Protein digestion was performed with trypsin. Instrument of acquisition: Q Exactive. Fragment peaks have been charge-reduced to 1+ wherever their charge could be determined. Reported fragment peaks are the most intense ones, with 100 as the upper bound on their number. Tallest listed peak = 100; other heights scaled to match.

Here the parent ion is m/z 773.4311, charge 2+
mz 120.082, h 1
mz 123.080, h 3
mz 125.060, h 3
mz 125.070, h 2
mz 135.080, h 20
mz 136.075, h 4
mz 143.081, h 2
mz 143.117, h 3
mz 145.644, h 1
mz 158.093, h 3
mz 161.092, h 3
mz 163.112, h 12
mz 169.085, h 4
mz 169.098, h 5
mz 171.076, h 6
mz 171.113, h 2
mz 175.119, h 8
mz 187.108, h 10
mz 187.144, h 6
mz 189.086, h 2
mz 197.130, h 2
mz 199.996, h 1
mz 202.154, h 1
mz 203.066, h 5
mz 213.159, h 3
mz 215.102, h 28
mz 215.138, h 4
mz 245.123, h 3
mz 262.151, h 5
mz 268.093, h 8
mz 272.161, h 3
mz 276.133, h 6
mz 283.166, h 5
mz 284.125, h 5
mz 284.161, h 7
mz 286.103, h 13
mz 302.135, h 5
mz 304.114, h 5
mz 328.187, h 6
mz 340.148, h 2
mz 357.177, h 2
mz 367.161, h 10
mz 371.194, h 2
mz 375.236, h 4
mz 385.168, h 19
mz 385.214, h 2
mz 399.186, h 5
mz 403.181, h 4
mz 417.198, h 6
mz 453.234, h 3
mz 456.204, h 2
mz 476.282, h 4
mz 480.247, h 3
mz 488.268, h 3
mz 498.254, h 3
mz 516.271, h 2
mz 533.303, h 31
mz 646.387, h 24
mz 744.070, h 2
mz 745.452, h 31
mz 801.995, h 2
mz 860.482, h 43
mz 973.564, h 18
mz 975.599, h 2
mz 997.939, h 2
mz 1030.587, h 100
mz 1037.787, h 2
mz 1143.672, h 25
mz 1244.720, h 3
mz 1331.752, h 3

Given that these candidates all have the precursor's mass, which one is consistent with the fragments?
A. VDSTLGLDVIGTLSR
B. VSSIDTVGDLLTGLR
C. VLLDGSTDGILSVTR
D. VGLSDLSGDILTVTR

Choice A (VDSTLGLDVIGTLSR).

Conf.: 0.99
Peak identities:
- 143.12: internal LG-CO
- 158.09: y1-NH3
- 161.09: internal ST-CO
- 171.08: internal ST-H2O
- 171.11: internal LG
- 175.12: y1
- 187.11: a2
- 187.14: internal TL-CO
- 189.09: internal ST
- 197.13: internal TL-H2O
- 203.07: internal DS
- 213.16: internal VI
- 215.10: b2
- 215.14: internal TL
- 245.12: y2-NH3
- 262.15: y2
- 272.16: internal TLG
- 284.13: b3-H2O
- 286.10: internal DST-H2O
- 302.14: b3
- 304.11: internal DST
- 328.19: internal LDV
- 375.24: y3
- 385.17: b4-H2O
- 403.18: b4
- 417.20: internal DSTL
- 476.28: y4
- 488.27: a5
- 498.25: b5-H2O
- 516.27: b5
- 533.30: y5
- 646.39: y6
- 745.45: y7
- 860.48: y8
- 973.56: y9
- 1030.59: y10
- 1143.67: y11
- 1244.72: y12
- 1331.75: y13